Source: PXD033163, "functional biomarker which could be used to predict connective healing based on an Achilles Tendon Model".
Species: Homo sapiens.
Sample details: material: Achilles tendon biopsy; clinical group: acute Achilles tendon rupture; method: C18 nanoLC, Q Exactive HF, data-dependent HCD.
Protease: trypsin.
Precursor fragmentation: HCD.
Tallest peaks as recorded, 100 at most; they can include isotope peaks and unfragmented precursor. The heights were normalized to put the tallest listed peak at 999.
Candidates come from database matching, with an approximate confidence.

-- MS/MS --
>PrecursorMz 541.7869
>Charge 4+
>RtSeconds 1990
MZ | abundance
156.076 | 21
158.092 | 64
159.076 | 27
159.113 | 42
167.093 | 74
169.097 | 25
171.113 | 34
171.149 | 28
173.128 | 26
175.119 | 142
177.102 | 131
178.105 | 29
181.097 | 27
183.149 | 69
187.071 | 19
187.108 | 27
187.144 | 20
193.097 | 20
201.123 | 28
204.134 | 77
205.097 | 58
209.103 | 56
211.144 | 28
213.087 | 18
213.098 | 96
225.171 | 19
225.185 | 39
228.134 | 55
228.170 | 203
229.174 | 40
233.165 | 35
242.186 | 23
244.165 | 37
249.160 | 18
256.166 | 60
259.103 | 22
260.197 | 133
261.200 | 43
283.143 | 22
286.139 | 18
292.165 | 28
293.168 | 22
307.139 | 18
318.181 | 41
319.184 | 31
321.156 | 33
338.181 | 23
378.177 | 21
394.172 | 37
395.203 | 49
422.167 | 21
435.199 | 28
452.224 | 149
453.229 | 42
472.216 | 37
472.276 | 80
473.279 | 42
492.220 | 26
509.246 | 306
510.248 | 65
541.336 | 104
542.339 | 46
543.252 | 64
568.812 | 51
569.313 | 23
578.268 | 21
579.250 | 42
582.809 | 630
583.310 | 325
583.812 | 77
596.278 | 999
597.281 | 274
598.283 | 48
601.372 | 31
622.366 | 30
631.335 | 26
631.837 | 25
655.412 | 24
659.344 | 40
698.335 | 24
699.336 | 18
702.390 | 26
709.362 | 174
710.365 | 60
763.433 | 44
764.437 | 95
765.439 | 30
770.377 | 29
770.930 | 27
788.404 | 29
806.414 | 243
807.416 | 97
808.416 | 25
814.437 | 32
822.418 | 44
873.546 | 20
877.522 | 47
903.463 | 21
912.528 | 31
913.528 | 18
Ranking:
1. (cam)-REEAPSLRPAPPPISGGGYR [65%]
2. another sequence or form [35%]
Observed mass: 2163.118 Da
Fragment ions: y1-NH3 at 158.092, int AP at 169.097, int SL-CO at 173.128, y1 at 175.119, int PI-CO at 183.149, int SL at 201.123, int PI at 211.144, int SGGG at 259.103, int PPP at 292.165, y2-NH3 at 321.156, y2 at 338.181, y3-NH3 at 378.177, y3 at 395.203, y4-NH3 at 435.199, y4 at 452.224, y4 isotope at 453.229, b3 at 472.216, y5-NH3 at 492.220, y5 at 509.246, y5 isotope at 510.248, y6-H2O at 578.268, y6-NH3 at 579.250, b10++ at 582.809, b10++ isotope at 583.310, b10++ 2nd isotope at 583.812, y6 at 596.278, y6 isotope at 597.281, y6 2nd isotope at 598.283, int PSLRPA at 622.366, b11++ at 631.335, b11++ isotope at 631.837, y7 at 709.362, y7 isotope at 710.365, y8-H2O at 788.404, y8 at 806.414, y8 isotope at 807.416, y8 2nd isotope at 808.416, y9 at 903.463